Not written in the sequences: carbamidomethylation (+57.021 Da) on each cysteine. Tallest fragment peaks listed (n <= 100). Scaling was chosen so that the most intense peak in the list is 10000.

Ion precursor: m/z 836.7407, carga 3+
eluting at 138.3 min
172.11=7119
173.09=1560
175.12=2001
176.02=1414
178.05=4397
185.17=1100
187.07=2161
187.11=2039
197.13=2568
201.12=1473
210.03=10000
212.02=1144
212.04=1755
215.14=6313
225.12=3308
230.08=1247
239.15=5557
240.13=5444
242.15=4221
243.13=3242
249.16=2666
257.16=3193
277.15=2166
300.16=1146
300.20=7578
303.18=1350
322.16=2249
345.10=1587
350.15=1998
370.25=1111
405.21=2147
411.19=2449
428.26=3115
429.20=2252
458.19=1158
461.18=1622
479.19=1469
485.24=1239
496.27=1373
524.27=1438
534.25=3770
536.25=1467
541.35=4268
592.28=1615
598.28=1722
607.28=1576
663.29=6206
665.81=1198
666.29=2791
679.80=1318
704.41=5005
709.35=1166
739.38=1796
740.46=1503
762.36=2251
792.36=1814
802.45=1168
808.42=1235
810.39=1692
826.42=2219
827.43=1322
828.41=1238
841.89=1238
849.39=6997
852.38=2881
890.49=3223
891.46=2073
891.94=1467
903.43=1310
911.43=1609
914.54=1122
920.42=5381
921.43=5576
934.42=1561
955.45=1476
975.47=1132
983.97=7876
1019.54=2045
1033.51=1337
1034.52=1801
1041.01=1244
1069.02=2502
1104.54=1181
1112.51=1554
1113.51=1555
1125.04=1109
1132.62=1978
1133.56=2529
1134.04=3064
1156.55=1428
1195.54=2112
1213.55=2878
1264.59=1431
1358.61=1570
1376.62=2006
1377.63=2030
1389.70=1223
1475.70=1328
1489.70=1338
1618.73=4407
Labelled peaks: 175.12 -> y1; 303.18 -> y2; 534.25 -> y4; 663.29 -> y5; 762.36 -> y6; 849.39 -> y7; 920.42 -> y8; 1033.51 -> y9; 792.36 -> y14++; 841.89 -> y15++; 955.45 -> y17++; 983.97 -> y18++; 1069.02 -> y20++; 1133.56 -> y21++; 243.13 -> b2; 429.20 -> b4; 826.42 -> b8; 1475.70 -> b14; 975.47 -> y18-NH3++; 1125.04 -> y21-NH3++; 225.12 -> b2-H2O; 411.19 -> b4-H2O; 524.27 -> b5-H2O; 709.35 -> b7-H2O; 808.42 -> b8-H2O; 215.14 -> a2; 300.16 -> internal-IEG; 921.43 -> y8 isotope
Suggested sequence: EIEGIGQVVALDNDLASVEACQR, carrying a sodium ion in place of a proton (+21.982 Da) at an undetermined site
Est. probability: 0.90
Measured neutral mass: 2507.200 Da

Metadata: Proteolysis: trypsin. Mass spectrometer used: Q Exactive.